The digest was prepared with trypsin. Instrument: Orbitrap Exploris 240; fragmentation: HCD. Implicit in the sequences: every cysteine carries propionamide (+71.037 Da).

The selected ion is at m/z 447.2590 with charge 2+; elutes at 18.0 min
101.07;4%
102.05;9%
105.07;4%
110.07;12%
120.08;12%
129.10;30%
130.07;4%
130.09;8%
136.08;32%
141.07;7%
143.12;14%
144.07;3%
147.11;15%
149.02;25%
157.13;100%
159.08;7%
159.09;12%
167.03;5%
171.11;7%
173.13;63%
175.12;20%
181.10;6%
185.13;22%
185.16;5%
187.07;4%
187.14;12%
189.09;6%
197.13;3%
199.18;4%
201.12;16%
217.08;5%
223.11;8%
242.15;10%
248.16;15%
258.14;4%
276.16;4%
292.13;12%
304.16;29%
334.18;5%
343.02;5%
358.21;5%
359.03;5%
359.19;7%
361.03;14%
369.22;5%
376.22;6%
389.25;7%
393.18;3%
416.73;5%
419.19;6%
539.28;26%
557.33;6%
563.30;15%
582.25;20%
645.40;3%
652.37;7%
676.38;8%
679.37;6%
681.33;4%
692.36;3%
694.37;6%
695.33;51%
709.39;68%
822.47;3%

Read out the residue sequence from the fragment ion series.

Neutral mass 892.503 Da (precursor m/z 447.2590, 2+).

We read the y series from the C-terminus, starting from water plus a proton (19.018):
y1 147.11: +128.09 = K
y2 248.16: +101.05 = T
y3 376.22: +128.06 = Q
y4 539.28: +163.06 = Y
y5 652.37: +113.09 = L/I
y6 709.39: +57.02 = G
y7 822.47: +113.08 = L/I
What is left from the last y ion to MH+: 71.04 = A

Reading the b ions from the N-terminus, with a proton (1.007) as the start:
b2 185.13: +184.12 = tentatively A + L/I, order unknown
b3 242.15: +57.02 = G

Record: peptide ALGIYQTK, matched; mass 892.502 Da, calculated. Note that the steps do not separate L from I.

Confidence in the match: near certain
Ion assignments: 101.07 = imm(Q), 129.10 = y1-H2O, 130.09 = y1-NH3, 136.08 = imm(Y), 147.11 = y1, 157.13 = a2, 185.13 = b2, 242.15 = b3, 248.16 = y2, 334.18 = GIY internal, 358.21 = y3-H2O, 359.19 = y3-NH3, 376.22 = y3, 393.18 = YQT internal, 539.28 = y4, 652.37 = y5, 692.36 = y6-NH3, 709.39 = y6, 822.47 = y7